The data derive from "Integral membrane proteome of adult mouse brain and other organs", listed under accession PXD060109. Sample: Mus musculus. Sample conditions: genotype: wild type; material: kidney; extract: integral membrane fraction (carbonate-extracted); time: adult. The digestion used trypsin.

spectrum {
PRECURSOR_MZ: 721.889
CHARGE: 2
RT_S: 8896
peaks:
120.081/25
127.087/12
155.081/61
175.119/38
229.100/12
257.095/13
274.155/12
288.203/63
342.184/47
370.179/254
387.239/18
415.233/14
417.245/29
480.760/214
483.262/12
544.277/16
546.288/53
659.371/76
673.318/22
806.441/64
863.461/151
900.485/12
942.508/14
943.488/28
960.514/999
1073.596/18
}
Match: C[+39.9949]LLLPGFLEELR (0.75)
Annotation: 175.119 y1 | 288.203 y2 | 417.245 y3 | 546.288 y4 | 659.371 y5 | 806.441 y6 | 863.461 y7 | 960.514 y8 | 480.760 y8++ | 1073.596 y9 | 257.095 b2 | 370.179 b3 | 483.262 b4 | 942.508 y8-H2O | 943.488 y8-NH3 | 229.100 a2 | 342.184 a3 | 127.087 int(PG-CO) | 155.081 int(PG) | 415.233 int(LPGF) | 544.277 int(PGFLE) | 673.318 int(PGFLEE) | 120.081 Imm-F